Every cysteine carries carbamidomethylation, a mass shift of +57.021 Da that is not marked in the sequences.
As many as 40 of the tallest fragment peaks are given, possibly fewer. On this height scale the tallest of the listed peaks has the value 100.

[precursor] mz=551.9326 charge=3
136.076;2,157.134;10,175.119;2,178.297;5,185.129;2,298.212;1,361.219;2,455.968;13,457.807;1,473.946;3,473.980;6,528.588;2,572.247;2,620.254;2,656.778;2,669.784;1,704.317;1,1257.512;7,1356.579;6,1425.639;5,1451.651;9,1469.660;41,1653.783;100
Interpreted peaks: a2 157.134 | y1 175.119 | b2 185.129 | b3 298.212 | y3 361.219 | y11-H2O²⁺ 620.254 | y12-H2O²⁺ 669.784 | y11 1257.512 | y12 1356.579 | y13-H2O 1451.651 | y13 1469.660 | prec 1653.783
Best match: AILVDLEPGTMDSVR and a calcium ion in place of two protons (+37.947 Da), position not fixed by the fragments
Conf.: 0.40
Precursor neutral mass: 1652.776 Da

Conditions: The sample comes from Homo sapiens. The sample: strain: Jurkat T cells with Raji B cells; material: cell lysate; extract: Strep-Tactin affinity purification of PD-1 complexes. Proteins were cut into peptides with trypsin. MS/MS acquired on Orbitrap Fusion Lumos. Multiply charged fragments may be listed at their singly charged m/z, since the data were charge-deconvoluted.